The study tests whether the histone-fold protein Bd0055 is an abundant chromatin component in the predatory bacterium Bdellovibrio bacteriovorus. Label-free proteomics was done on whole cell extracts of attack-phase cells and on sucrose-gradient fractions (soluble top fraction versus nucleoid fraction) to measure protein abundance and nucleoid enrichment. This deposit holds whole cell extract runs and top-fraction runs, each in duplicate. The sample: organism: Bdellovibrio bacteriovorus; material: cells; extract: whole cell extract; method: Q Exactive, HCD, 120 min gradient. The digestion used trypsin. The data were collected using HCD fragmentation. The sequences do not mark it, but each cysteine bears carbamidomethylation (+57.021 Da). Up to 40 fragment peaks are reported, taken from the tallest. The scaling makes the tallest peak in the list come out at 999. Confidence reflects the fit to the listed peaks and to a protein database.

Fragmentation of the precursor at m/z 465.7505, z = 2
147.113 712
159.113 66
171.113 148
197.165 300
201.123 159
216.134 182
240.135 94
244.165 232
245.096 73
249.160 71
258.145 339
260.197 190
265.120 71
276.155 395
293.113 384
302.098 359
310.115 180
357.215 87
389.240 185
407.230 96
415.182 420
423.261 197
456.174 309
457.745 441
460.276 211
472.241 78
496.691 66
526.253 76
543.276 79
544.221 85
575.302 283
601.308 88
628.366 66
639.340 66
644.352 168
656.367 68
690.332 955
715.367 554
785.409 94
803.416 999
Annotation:
y1	147.113
y2	260.197
y3	423.261
y5	715.367
b2	216.134
Sequences that fit:
#1 SKYEYIK (prob. 90%)
Mods: none; Formula: C44H67N9O13; Explained intensity: 19%; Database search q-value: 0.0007; Residues the ladder does not order: S1-K2, Y3-E4